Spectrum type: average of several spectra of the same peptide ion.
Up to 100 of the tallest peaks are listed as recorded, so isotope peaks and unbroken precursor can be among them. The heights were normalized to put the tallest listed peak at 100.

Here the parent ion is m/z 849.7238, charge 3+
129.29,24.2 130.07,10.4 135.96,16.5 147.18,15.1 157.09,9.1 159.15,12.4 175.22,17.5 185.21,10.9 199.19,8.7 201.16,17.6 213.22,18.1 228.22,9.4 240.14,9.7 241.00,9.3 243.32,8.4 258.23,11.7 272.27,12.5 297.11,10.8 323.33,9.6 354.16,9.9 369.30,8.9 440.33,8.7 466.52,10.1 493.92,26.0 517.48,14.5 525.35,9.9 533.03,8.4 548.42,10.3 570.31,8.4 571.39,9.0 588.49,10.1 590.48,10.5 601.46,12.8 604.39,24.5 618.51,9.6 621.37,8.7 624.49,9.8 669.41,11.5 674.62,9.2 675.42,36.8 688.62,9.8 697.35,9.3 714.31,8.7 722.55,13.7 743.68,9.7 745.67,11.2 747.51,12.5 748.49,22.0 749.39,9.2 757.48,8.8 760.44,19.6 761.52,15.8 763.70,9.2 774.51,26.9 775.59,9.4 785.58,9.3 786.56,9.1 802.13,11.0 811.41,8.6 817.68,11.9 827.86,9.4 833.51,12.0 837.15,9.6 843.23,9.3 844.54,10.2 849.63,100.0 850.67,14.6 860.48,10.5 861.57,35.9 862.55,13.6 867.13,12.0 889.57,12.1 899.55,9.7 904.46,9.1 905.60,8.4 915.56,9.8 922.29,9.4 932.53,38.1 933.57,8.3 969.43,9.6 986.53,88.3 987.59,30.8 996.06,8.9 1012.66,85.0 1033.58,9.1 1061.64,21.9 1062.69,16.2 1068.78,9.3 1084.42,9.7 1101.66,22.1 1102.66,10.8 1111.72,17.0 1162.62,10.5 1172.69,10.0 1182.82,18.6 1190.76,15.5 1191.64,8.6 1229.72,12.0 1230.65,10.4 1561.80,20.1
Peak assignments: y1 175.22, y2 272.27, y4 517.48, y5 604.39, y6 675.42, y7 774.51, y8 889.57, y9 986.53, y9²⁺ 493.92, y10 1101.66, y12 1229.72, b4 601.46, b5 748.49, b6 861.57, b7 932.53, b8 1061.64, b11²⁺ 688.62, b13 1561.80, y7-NH3 757.48, b7-NH3 915.56, a2 258.23, a6 833.51, a8 1033.58, a9 1162.62, y11 or b9-H2O 1172.69, imm(W) 159.15, b5 isotope 749.39, y7 isotope 775.59, b6 isotope 862.55, b7 isotope 933.57, y9 isotope 987.59, b8 isotope 1062.69, y10 isotope 1102.66, y12 isotope 1230.65
Top hit: ERWEFIAEEQGADPDVASNMPR
Match confidence: 98%
Elemental formula: C109H163N31O38S | Monoisotopic mass: 2546.1496 Da

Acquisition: The sample material stems from Zea mays. Fragmentation was done with HCD. Fragment m/z values are accurate only to about 0.5.